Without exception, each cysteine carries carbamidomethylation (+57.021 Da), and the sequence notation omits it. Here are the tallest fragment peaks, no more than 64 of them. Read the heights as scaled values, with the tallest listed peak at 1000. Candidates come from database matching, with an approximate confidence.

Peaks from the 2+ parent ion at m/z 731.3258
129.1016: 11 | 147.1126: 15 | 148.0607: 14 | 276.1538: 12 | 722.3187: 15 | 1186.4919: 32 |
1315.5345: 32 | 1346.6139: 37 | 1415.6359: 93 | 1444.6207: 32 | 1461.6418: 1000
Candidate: DLQGRDEQS[+27.9949]EEK
ID confidence: 0.35
Alternatives: none
Precursor neutral mass: 1460.637 Da
Labelled peaks:
129.1016: 11 <y1-H2O> | 147.1126: 15 <y1> | 148.0607: 14 <?> | 276.1538: 12 <y2> | 722.3187: 15 <p-H2O++> | 1186.4919: 32 <b10> |
1315.5345: 32 <b11> | 1346.6139: 37 <y11> | 1415.6359: 93 <?> | 1444.6207: 32 <?> | 1461.6418: 1000 <p>

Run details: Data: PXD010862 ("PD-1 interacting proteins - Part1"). The sample comes from Mus musculus. Recorded for this sample: material: CD4+ effector T cells; extract: Strep-Tactin affinity purification of PD-1 complexes. The peptides result from digestion with trypsin. Instrument | Orbitrap Fusion Lumos. The software merged each recognised isotope cluster into one peak at charge 1.